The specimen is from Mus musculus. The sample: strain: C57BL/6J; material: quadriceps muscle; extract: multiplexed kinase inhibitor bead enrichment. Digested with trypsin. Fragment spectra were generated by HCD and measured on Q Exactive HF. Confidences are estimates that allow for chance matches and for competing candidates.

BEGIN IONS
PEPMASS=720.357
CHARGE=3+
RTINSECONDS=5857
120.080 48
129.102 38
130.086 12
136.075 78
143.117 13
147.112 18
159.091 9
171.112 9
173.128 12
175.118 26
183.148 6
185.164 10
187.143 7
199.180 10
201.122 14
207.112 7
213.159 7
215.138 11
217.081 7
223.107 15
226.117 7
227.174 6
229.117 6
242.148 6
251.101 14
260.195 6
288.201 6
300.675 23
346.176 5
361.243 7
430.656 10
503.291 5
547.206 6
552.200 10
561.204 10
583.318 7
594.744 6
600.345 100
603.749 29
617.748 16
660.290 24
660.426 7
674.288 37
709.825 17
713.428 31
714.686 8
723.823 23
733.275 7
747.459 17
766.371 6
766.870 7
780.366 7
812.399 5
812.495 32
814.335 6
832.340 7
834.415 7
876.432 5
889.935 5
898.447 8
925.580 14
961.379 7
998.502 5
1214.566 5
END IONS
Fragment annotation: y1 +R 175.118 | y4 +QVT 503.291 | y5 +P 600.345 | y5^2 300.675 | y6 +I 713.428 | y7 +V 812.495 | y8 +L 925.580 | y15^2 834.415 | y16^2 +Q 898.447 | y18^2 +SI 998.502 | b2 +YS 251.101 | y5-17 583.318 | y16-17^2 889.935 | b3-18 346.176 | a2 223.107 | precursor-17^3 714.686 | internal SI-28 173.128 | internal LV-28 185.164 | internal LL-28 199.180 | internal SI 201.122 | internal LV 213.159 | internal PQ 226.117 | internal LL 227.174 | internal IQ 242.148 | imm. Y 136.075
Proposed sequence: YSIQNTDSSSLLVIPQVTR + a calcium ion in place of two protons (+37.947 Da) (site open)
Match confidence: 0.90
Close rivals: none
Organism: Mus musculus
Observed mass: 2158.049 Da